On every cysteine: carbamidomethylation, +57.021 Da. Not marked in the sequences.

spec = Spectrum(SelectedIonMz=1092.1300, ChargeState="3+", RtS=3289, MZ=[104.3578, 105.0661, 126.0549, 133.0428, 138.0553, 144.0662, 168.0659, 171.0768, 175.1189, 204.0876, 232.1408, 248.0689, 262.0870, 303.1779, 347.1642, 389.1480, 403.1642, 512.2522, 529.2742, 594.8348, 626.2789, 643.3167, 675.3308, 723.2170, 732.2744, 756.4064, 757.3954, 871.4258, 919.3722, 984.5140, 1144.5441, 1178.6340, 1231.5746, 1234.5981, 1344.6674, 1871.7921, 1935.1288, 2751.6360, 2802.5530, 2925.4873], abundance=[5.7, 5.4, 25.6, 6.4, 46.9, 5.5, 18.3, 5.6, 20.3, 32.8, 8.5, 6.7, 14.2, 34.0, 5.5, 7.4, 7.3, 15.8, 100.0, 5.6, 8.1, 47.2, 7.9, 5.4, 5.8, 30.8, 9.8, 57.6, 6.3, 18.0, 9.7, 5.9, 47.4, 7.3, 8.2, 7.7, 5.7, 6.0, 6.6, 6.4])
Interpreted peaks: 175.1189 y1 | 303.1779 y2 | 529.2742 y4 | 643.3167 y5 | 756.4064 y6 | 871.4258 y7 | 984.5140 y8 | 1144.5441 y9 | 1231.5746 y10 | 1344.6674 y11 | 675.3308 b7 | 512.2522 y4-17 | 248.0689 internal SC | 262.0870 internal CT | 389.1480 internal CID | 403.1642 internal ICE | 133.0428 immonium C(cam)
Plausible peptides:
  ASTSTNICELCTCGDEMLSCIDLNPEQR (strong, 90%)
Calculated monoisotopic mass: 3273.3716 Da; Mass error: -1.1 ppm; Explained intensity: 64%; Bond coverage: 11 of 27; Precursor neutral mass: 3273.368 Da

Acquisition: Sampled organism(s): Homo sapiens. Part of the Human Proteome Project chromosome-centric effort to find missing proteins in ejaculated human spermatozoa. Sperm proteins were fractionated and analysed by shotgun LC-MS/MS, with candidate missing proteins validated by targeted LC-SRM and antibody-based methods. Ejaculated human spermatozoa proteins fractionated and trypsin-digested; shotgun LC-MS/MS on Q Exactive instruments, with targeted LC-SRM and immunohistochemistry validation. Experimental condition: material: ejaculated spermatozoa. The protease here was trypsin. The data were collected using HCD fragmentation.